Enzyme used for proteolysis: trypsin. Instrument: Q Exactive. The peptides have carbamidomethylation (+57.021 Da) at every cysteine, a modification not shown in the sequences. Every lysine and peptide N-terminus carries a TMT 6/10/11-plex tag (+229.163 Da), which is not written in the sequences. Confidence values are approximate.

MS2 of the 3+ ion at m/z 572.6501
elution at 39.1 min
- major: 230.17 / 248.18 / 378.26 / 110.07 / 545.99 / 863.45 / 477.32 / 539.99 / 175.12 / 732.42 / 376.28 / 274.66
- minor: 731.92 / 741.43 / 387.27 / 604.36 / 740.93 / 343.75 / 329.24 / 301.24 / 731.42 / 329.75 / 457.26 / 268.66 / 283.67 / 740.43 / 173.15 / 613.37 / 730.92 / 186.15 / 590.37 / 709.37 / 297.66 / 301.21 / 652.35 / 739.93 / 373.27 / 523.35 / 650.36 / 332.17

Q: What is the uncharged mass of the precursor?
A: Using (m/z − 1.00728) × 3, the mass is 1714.928 Da.

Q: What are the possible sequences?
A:
1. VKS[+79.9663]PGGPGSHVR, 0.99

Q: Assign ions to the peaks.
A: 175.12: y1, 652.35: y6, 709.37: y7, 863.45: y9, 329.24: b1, 343.75: b2++, 378.26: b3-H3PO4++, 604.36: b9-H3PO4++, 301.24: a1, 539.99: prec-H3PO4+++, 110.07: immonium H, 230.17: tag ion

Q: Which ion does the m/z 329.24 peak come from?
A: The peak at m/z 329.24 belongs to b1, i.e. the first residue (V), charge 1+.

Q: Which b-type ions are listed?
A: b1 and b2.